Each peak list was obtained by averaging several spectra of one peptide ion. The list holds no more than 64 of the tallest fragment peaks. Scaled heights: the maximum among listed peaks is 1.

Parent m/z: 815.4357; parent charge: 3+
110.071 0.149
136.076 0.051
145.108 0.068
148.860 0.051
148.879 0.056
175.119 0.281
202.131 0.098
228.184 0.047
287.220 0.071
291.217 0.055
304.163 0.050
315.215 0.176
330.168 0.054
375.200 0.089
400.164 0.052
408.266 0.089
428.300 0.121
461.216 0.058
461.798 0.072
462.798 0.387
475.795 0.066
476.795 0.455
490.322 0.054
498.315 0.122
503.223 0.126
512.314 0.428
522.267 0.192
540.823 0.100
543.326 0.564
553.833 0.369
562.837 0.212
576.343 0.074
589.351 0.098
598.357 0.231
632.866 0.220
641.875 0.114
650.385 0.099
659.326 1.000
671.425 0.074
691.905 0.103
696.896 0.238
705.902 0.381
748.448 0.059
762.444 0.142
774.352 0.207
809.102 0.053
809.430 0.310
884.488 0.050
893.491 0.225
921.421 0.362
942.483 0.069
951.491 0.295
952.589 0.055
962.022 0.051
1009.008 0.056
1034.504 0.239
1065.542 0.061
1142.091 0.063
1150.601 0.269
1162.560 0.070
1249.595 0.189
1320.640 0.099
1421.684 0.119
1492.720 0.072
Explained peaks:
175.119	y1 +R
304.163	y2 +E
375.200	y3 +A
522.267	y4 +F
659.326	y5 +H
330.168	y5++
774.352	y6 +D
921.421	y7 +F
461.216	y7++
1034.504	y8 +L
1162.560	y9 +Q
1249.595	y10 +S
1320.640	y11 +A
1421.684	y12 +T
1492.720	y13 +A
951.491	y15++ +K[+144.1021]H
1009.008	y16++ +D
1065.542	y17++ +L
202.131	b1 +[+144.1021]-G
315.215	b2 +L
428.300	b3 +L
543.326	b4 +D
408.266	b5++ +K[+144.1021]
952.589	b6 +H
476.795	b6++
512.314	b7++ +A
562.837	b8++ +T
598.357	b9++ +A
641.875	b10++ +S
705.902	b11++ +Q
762.444	b12++ +L
893.491	b14++ +FD
962.022	b15++ +H
942.483	y15-H2O++
553.833	b8-H2O++
589.351	b9-H2O++
632.866	b10-H2O++
696.896	b11-H2O++
884.488	b14-H2O++
287.220	a2
809.430	precursor-H2O+++
400.164	int(FDH)
110.071	immonium H
145.108	cleaved tag
Candidates:
  [+144.1021]-GLLDK[+144.1021]HATASQLFDHFAER	99%
Formula: C104[13C]6H170N30[15N]2O31
Theoretical neutral mass: 2443.2852 Da
Bond coverage: 18 of 18

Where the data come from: Species of origin: Plasmodium falciparum. The data were collected using HCD fragmentation.